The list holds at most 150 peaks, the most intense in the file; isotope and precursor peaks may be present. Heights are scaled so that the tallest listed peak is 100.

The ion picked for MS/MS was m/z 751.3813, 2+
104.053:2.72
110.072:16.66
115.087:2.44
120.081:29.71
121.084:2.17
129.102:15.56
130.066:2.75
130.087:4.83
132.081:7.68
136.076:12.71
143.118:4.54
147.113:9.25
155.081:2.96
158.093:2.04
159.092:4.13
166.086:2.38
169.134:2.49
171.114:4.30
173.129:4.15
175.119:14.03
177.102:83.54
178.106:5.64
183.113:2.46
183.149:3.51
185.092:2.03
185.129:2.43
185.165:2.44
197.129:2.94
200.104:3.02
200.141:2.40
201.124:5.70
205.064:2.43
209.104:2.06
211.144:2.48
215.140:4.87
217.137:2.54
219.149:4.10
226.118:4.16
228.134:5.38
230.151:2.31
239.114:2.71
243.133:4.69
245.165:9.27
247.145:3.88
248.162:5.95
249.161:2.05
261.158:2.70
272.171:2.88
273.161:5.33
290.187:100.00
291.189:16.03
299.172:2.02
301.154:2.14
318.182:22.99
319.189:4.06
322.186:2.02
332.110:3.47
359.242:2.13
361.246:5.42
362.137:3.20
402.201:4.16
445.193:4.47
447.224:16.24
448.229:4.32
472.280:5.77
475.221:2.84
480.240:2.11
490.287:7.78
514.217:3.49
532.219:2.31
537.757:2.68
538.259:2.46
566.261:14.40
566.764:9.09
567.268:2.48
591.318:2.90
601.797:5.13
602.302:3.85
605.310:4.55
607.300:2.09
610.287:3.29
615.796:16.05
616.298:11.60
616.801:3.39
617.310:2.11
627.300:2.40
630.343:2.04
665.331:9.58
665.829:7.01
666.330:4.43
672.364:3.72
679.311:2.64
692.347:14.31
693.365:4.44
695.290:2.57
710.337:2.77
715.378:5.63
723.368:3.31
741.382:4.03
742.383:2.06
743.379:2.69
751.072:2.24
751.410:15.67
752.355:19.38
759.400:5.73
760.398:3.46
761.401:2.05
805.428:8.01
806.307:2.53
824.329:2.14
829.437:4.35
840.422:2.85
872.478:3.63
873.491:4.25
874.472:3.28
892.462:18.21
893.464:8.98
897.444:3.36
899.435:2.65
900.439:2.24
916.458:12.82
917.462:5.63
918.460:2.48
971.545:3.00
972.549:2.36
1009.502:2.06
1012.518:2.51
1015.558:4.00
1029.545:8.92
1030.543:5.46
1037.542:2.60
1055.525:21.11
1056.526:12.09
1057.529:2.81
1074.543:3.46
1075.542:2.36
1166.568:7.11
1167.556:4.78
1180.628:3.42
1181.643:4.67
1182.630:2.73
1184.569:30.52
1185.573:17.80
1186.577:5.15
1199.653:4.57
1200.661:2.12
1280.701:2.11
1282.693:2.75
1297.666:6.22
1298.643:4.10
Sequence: [Carbamidomethyl]-FLEYSISDEITK
P(correct): 0.85
Alternatives: another sequence or form (0.15)
Elemental formula: C68H104N14O24
Cleavages seen: 11 of 11
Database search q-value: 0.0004
Taxon: Homo sapiens
Neutral mass: 1500.748 Da
Order not shown by the fragments: none
Fragment annotation: y1 at 147.113; y2 at 248.162; y3 at 361.246; y4 at 490.287; y5 at 605.310; y6 at 692.347; y7 at 805.428; y8 at 892.462; y9 at 1055.525; y10 at 1184.569; y11 at 1297.666; b2 at 318.182; b3 at 447.224; b4 at 610.287; b7 at 897.444; y1-H2O at 129.102; y1-NH3 at 130.087; y2-H2O at 230.151; y4-H2O at 472.280; y10-H2O at 1166.568; b5-H2O at 679.311; a1 at 177.102; a2 at 290.187; SI-CO internal at 173.129; SI-H2O internal at 183.113; IT-H2O internal at 197.129; SI internal at 201.124; IT internal at 215.140; LE internal at 243.133; SDE internal at 332.110; ISDE internal at 445.193; immonium F at 120.081; immonium Y at 136.076; immonium F M+1 at 121.084; a1 M+1 at 178.106; a2 M+1 at 291.189; b2 M+1 at 319.189; b3 M+1 at 448.229; y8 M+1 at 893.464; y9 M+1 at 1056.526; y9 M+2 at 1057.529; y10 M+1 at 1185.573; y10 M+2 at 1186.577

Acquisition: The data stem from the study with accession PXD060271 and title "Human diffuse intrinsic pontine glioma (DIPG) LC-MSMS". Sample source (organism): Homo sapiens. Sample conditions: material: cells; extract: anti-Flag immunoprecipitation. The enzyme used for digestion was trypsin. Instrument: Q Exactive HF (fragmentation by HCD).